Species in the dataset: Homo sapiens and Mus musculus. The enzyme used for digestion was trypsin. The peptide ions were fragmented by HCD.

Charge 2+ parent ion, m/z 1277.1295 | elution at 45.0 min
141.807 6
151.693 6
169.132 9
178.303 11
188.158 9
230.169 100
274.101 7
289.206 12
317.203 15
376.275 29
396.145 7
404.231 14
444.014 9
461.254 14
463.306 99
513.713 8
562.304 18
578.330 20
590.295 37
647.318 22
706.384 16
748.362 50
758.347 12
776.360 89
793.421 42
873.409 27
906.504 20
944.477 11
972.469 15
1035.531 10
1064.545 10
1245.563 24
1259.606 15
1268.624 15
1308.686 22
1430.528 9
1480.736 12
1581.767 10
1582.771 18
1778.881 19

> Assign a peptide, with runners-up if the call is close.
(tmt)-SSGEGEPVTGDATTELSQDSK(tmt)
Certainty: very high, 99%

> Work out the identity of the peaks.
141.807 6 ?
151.693 6 ?
169.132 9 ?
178.303 11 ?
188.158 9 ?
230.169 100 whole tag
274.101 7 int. SGE
289.206 12 a_1
317.203 15 b_1
376.275 29 y_1
396.145 7 ?
404.231 14 b_2
444.014 9 ?
461.254 14 b_3
463.306 99 y_2
513.713 8 ?
562.304 18 a_4
578.330 20 y_3
590.295 37 b_4
647.318 22 b_5
706.384 16 y_4
748.362 50 a_6
758.347 12 b_6-H2O
776.360 89 b_6
793.421 42 y_5
873.409 27 b_7
906.504 20 y_6
944.477 11 ?
972.469 15 b_8
1035.531 10 y_7
1064.545 10 ?
1245.563 24 b_11
1259.606 15 ?
1268.624 15 precursor-NH3++
1308.686 22 y_10
1430.528 9 ?
1480.736 12 y_12
1581.767 10 y_13
1582.771 18 y_13 13C
1778.881 19 ?